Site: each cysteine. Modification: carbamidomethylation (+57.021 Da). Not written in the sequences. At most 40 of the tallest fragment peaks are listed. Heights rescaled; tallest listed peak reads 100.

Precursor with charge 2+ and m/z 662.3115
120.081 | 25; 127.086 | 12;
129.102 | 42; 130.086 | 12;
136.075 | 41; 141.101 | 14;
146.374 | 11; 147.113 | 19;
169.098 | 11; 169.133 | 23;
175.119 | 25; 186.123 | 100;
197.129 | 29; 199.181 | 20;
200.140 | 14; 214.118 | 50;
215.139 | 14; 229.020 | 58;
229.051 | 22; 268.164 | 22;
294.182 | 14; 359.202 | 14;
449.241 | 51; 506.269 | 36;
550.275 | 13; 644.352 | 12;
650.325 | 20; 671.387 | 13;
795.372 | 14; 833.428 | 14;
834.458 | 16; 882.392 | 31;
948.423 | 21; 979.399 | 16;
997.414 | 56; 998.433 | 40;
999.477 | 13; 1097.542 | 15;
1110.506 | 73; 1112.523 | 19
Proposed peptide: NVLDSSSDFPSR
Match probability: 0.99
Molecular formula: C55H86N16O22
Monoisotopic mass: 1322.6103 Da
Share of listed intensity explained: 41%
Bond coverage: 7 of 11
Order not fixed by the main ion series: N1-V2, S6-D8, P10-S11
Interpreted peaks: {"immonium F": 120.08, "y1": 175.12, "a2": 186.12, "b2": 214.12, "y3": 359.20, "y4": 506.27, "y7": 795.37, "y8": 882.39, "y9-H2O": 979.40, "y9": 997.41, "y10": 1110.51}

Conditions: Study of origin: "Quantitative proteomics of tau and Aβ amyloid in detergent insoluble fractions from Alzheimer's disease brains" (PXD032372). Derived from Homo sapiens. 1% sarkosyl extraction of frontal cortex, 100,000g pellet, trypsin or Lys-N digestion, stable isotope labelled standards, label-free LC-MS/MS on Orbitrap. Conditions of this sample: material: frontal cortex; clinical group: Alzheimer's disease. Digestion of the proteins employed trypsin. Fragmentation by HCD; spectra measured on Orbitrap Eclipse.